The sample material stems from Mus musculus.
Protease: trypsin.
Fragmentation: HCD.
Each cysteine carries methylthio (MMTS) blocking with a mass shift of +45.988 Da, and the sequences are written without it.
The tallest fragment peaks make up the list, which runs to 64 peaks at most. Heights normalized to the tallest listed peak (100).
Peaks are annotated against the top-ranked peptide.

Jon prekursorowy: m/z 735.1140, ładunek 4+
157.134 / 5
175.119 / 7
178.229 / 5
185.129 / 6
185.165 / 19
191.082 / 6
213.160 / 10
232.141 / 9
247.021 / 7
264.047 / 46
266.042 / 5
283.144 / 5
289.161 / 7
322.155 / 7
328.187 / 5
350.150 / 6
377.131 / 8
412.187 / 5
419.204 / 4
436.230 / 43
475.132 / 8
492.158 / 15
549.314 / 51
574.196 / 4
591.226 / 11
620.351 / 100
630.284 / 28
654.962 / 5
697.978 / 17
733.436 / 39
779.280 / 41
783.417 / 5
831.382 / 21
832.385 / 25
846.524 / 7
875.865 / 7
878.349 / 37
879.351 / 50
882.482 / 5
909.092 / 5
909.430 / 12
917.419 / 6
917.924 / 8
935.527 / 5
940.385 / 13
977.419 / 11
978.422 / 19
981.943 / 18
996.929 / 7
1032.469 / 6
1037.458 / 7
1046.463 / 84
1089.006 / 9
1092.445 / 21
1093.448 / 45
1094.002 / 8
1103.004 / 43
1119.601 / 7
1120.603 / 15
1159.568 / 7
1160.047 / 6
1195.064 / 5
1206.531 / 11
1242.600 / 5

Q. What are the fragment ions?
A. 620.351 y5; 1046.463 b18(2+); 549.314 y4; 436.230 y3; 1103.004 b19(2+); 733.436 y6; 185.165 a2; 981.943 b17(2+); 697.978 b18(3+); 909.430 y23(3+)+i; 213.160 b2; 917.924 b16(2+)+i; 1094.002 b19-H2O(2+); 1037.458 b18-H2O(2+); 846.524 y7; 175.119 y1; 289.161 y2; 917.419 b16(2+); 185.129 internal-IA; 1242.600 b11; 654.962 b17(3+); 157.134 internal-IA-CO; 882.482 b8; 1195.064 b21(2+); 909.092 y23(3+); 783.417 b7; 419.204 y3-NH3

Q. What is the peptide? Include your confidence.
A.
- VIAQYHAVMNDHHTSEEELLAIFNR, 99%

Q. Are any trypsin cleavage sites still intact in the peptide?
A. No site was missed.

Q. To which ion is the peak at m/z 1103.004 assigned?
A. mz=1103.004; ion=b19(2+); description=the first 19 residues (VIAQYHAVMNDHHTSEEEL), charge 2+

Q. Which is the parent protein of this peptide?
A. Cell growth-regulating nucleolar protein (Lyar, Q08288), residues 345 to 369.